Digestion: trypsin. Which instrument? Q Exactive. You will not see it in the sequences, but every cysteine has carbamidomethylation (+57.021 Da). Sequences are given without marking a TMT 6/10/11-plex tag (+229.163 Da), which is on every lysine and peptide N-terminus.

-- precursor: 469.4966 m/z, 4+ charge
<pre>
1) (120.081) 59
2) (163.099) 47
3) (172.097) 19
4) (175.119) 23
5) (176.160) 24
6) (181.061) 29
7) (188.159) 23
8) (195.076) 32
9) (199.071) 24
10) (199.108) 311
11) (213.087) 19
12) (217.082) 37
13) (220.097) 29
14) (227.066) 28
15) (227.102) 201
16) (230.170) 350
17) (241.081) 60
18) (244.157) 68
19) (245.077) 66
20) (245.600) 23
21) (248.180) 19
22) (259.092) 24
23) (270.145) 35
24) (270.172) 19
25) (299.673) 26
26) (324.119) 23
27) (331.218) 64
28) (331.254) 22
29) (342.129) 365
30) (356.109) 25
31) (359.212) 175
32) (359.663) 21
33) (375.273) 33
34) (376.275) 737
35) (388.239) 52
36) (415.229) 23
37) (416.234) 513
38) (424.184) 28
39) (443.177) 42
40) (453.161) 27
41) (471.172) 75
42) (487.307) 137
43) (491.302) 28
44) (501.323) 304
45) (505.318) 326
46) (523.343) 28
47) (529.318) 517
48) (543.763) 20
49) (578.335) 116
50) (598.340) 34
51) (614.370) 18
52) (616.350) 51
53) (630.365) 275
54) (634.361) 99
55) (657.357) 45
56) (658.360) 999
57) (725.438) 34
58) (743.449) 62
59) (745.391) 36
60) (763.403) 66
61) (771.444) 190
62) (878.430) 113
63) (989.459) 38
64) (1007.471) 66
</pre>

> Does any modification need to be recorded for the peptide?
The answer is no.

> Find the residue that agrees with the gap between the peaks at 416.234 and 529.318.
A residue mass of 113.084, that of leucine or isoleucine (L/I), matches the observed gap of 113.084.

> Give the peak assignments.
199.108 -> int PE-CO, 217.082 -> int ED-CO, 227.066 -> int ED-H2O, 227.102 -> int PE, 230.170 -> tag ion, 241.081 -> int EE-H2O, 244.157 -> y2-H2O²⁺, 245.077 -> int ED, 259.092 -> int EE, 324.119 -> int PED-H2O, 331.218 -> a1, 342.129 -> int PED, 359.212 -> b1, 376.275 -> y1, 388.239 -> a2, 416.234 -> b2, 471.172 -> int PEDE, 487.307 -> y2-H2O, 501.323 -> a3, 505.318 -> y2, 529.318 -> b3, 543.763 -> y7-H2O²⁺, 616.350 -> y3-H2O, 630.365 -> a4, 634.361 -> y3, 658.360 -> b4, 743.449 -> a5, 745.391 -> y4-H2O, 763.403 -> y4, 771.444 -> b5, 878.430 -> y5, 989.459 -> y6-H2O, 1007.471 -> y6

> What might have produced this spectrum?
EGLELPEDEEEK
Estimated confidence: 99%

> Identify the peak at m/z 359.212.
m/z 359.212 is b1: the first residue (E), charge 1+.

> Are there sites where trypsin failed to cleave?
Zero.

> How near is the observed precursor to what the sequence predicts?
Error in ppm: +0.6 (calculated m/z 469.4963).